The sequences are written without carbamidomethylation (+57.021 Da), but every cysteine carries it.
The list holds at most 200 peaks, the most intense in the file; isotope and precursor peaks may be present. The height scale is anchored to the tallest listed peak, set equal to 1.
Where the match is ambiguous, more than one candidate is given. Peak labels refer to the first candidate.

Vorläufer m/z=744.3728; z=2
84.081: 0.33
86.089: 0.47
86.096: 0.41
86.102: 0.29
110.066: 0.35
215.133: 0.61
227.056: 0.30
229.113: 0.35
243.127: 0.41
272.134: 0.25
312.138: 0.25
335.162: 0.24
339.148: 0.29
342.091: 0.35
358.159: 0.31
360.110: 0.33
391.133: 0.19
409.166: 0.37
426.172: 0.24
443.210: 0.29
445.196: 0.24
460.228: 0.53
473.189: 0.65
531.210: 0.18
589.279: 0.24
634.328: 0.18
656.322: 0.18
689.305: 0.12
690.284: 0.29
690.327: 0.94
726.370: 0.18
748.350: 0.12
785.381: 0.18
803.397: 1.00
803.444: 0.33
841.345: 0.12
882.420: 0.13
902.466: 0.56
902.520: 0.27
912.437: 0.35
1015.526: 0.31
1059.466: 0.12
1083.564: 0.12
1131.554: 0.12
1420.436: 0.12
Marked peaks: 460.228: y4, 589.279: y5, 690.327: y6, 803.397: y7, 902.466: y8, 358.159: b3, 473.189: b4, 272.134: y2-NH3, 785.381: y7-H2O, 445.196: a4, 86.096: Imm-L/I
Rank 1: IEDDIVITENGNR 99%
Formula: C61H102N18O25
Error: +3.2 ppm
Explained intensity: 37%
Bonds covered: 7 of 12
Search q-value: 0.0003
Protein: Uncharacterized peptidase YqhT (yqhT, P54518)

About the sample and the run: The origin of the sample is Bacillus subtilis. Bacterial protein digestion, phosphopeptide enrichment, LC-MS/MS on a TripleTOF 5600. Sample details: extract: phosphopeptide enrichment. Protease for the digest: trypsin. The peptides were measured on TripleTOF 5600.